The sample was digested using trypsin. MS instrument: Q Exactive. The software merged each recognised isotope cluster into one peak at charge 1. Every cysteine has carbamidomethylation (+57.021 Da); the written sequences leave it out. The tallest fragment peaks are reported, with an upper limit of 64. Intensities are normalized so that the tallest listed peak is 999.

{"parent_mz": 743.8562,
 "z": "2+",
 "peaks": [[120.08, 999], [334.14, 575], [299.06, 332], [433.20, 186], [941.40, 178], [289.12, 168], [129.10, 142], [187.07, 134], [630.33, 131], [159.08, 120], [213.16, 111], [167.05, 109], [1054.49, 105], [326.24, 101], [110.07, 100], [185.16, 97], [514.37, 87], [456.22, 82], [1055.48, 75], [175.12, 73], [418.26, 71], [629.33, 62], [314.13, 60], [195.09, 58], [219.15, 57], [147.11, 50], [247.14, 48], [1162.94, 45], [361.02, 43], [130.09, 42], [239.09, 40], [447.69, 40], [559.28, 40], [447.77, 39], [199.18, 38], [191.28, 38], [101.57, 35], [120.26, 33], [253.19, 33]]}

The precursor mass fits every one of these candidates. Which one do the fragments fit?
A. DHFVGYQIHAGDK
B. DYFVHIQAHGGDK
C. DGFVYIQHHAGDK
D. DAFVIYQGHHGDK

Select D (DAFVIYQGHHGDK). Count the b and y ions that match: 1 for A, 1 for B, 1 for C and 6 for D.

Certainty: 0.99
Fragment matches:
- y1+, 147.11
- y4+, 456.22
- y9+, 1054.49
- b2+, 187.07
- b3+, 334.14
- b4+, 433.20
- y1-H2O+, 129.10
- y1-NH3+, 130.09
- a2+, 159.08
- VI-CO internal, 185.16
- GH internal, 195.09
- VI internal, 213.16
- FV-CO internal, 219.15
- FV internal, 247.14
- imm. H, 110.07
- imm. F, 120.08